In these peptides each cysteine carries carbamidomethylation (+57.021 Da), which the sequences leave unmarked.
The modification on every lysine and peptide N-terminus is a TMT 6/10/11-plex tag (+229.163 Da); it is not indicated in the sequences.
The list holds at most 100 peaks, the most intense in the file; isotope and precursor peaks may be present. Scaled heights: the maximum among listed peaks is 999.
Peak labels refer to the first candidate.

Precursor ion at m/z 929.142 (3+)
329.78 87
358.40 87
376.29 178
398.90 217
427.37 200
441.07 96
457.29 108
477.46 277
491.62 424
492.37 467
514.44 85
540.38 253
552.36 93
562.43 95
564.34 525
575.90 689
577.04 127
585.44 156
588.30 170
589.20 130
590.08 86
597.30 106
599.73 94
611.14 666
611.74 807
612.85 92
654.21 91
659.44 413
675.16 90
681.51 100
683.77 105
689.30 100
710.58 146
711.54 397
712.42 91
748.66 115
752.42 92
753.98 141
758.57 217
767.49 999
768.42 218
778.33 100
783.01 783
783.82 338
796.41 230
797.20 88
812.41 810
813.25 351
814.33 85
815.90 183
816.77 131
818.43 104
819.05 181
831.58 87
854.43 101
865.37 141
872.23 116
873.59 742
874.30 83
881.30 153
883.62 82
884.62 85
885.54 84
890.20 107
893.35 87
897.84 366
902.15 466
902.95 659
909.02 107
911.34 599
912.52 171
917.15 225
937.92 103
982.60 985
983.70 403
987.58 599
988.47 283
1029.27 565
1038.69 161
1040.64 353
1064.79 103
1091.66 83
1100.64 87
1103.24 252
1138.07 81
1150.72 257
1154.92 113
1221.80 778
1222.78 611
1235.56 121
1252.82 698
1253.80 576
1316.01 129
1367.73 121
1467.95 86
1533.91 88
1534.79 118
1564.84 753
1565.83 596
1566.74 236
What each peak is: y1 (376.29), y2 (477.46), y3 (564.34), y4 (711.54), y5 (812.41), y6 (911.34), y7 (1040.64), y9 (1252.82), y11 (1467.95), y12 (1564.84), y12^2+ (783.01), y13^2+ (818.43), y14^2+ (854.43), y15^2+ (902.95), b4 (588.30), b5 (659.44), b6 (796.41), b6^2+ (398.90), b7^2+ (427.37), b8 (982.60), b9^2+ (540.38), b10 (1150.72), b10^2+ (575.90), b11 (1221.80), b11^2+ (611.74), b13^2+ (710.58), b14 (1533.91), b14^2+ (767.49), b15^2+ (815.90), b16^2+ (873.59), b17^2+ (937.92), b18^2+ (987.58), y1-H2O (358.40), b14-H2O^2+ (758.57), b19-H2O^2+ (1029.27), y4 isotope (712.42), y5 isotope (813.25), y6 isotope (912.52), b8 isotope (983.70), b11 isotope (1222.78), y9 isotope (1253.80), y12 isotope (1565.83)
Leading candidate: AASEAHGEPAAPTNPDEVTFSTK
Reliability: confident, 99%
Also possible: none close
Modified residues: only the fixed ones
Explained intensity: 67%
Source protein: cysteine desulfurase (PAPYR_904, A0ABQ8UT33)
Residues: 1218-1240
Organism: Paratrimastix pyriformis
Neutral mass: 2784.404 Da
Order not shown by the fragments: A1-E4

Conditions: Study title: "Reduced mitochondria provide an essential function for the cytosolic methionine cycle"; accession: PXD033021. The sample was prepared from Paratrimastix pyriformis. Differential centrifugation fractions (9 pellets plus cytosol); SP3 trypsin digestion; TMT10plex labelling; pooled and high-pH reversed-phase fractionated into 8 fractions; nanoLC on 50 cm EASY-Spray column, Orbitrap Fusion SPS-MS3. The peptides result from digestion with trypsin. Fragmentation: CID; instrument: Orbitrap Fusion. Fragments were measured at unit resolution, so match them within 0.5 m/z.